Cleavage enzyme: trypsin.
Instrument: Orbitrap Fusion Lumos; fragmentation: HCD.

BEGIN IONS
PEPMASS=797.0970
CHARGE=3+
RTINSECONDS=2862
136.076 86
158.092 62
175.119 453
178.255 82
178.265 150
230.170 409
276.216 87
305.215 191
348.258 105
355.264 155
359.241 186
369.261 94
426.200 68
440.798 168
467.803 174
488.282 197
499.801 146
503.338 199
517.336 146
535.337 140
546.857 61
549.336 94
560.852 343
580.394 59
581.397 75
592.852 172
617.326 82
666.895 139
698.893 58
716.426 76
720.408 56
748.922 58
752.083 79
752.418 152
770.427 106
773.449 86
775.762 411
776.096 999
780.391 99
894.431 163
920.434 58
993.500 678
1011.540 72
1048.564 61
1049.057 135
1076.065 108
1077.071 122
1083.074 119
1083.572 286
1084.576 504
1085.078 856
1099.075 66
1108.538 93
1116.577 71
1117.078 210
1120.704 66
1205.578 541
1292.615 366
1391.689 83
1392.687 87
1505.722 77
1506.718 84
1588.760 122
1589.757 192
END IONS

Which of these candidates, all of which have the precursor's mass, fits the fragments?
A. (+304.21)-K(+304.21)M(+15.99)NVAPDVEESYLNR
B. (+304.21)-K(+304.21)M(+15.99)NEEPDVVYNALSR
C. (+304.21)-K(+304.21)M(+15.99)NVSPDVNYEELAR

C. Looking at matched b and y ions, we get 7 for A, 5 for B and 17 for C.

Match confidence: 99%
Peaks accounted for:
imm(Y)	136.076
y1-NH3	158.092
y1	175.119
cleaved tag	305.215
y3	359.241
b1++	369.261
int. PDVN	426.200
y4	488.282
b3++	499.801
b4++	549.336
b5++	592.852
y5	617.326
b7++	698.893
precursor-CH4SO+++	775.762
precursor-CH4SO+++ M+1	776.096
y6	780.391
y7	894.431
y8	993.500
b14-H2O++	1099.075
y9	1108.538
b5-CH4SO	1120.704
y10	1205.578
y11	1292.615
y12	1391.689
y12 M+1	1392.687
y13	1505.722
y13 M+1	1506.718
y14-CH4SO	1588.760
y14-CH4SO M+1	1589.757